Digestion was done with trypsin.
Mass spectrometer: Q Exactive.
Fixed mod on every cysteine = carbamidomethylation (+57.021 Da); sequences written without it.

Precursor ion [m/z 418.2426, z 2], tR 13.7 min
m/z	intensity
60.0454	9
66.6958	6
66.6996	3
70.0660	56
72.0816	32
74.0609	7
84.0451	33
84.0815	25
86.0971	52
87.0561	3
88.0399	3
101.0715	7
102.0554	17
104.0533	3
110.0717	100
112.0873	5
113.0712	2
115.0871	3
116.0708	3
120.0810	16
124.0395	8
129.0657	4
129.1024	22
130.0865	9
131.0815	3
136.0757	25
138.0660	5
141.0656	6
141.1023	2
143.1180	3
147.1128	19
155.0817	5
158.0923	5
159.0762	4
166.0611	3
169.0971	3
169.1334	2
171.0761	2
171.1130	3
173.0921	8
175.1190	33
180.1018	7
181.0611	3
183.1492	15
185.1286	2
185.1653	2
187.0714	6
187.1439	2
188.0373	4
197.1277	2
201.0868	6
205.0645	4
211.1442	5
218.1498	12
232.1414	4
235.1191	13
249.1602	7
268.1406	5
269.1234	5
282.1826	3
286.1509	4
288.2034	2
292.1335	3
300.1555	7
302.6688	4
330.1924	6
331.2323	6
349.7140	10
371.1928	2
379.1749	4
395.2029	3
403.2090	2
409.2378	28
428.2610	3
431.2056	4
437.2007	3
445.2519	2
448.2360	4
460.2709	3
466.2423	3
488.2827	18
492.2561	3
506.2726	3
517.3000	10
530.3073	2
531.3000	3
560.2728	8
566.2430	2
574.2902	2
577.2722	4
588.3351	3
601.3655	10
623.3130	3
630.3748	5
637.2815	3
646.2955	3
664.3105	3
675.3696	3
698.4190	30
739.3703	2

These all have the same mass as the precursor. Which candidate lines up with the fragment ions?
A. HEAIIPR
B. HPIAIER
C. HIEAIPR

Candidate B: HPIAIER.

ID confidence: 95%
Fragment assignments: 175.1190 (y1), 488.2827 (y4), 601.3655 (y5), 698.4190 (y6), 349.7140 (y6++), 235.1191 (b2), 158.0923 (y1-NH3), 286.1509 (y2-H2O), 330.1924 (b3-H2O), 409.2378 (precursor-H2O++), 183.1492 (internal PI-CO), 185.1286 (internal IA), 211.1442 (internal PI), 282.1826 (internal PIA), 70.0660 (immonium P), 84.0451 (immonium E-H2O), 86.0971 (immonium L/I), 102.0554 (immonium E), 110.0717 (immonium H), 112.0873 (immonium R-NH3)